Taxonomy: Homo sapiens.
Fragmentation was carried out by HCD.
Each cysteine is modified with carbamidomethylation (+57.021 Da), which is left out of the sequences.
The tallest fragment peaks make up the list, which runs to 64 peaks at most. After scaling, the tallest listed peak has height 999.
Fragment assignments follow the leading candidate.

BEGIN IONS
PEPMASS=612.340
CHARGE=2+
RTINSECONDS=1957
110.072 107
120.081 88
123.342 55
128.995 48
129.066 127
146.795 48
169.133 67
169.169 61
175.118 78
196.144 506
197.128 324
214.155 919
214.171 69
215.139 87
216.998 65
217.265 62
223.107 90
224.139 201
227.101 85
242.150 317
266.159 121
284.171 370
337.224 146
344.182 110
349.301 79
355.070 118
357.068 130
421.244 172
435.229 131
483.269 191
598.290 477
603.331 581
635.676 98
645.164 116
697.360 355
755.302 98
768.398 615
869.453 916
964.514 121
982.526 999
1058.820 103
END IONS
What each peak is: imm(H) 110.07, internal LT-H2O 197.13, a2 214.16, internal LT 215.14, b2-H2O 224.14, b2 242.15, y2-H2O 266.16, y2 284.17, b3-H2O 337.22, y8 2+ 435.23, y4 483.27, y5 598.29, precursor-H2O 2+ 603.33, y6 697.36, y7 768.40, y8 869.45, y9-H2O 964.51, y9 982.53
Candidates, best first:
1. QILTAVDQAHK (99%)
Modifications: none | Monoisotopic mass: 1222.6670 Da | Explained intensity: 74% | Taxon: Homo sapiens | Neutral mass: 1222.665 Da | Order taken from the database: Q1-I2, Q8-A9, H10-K11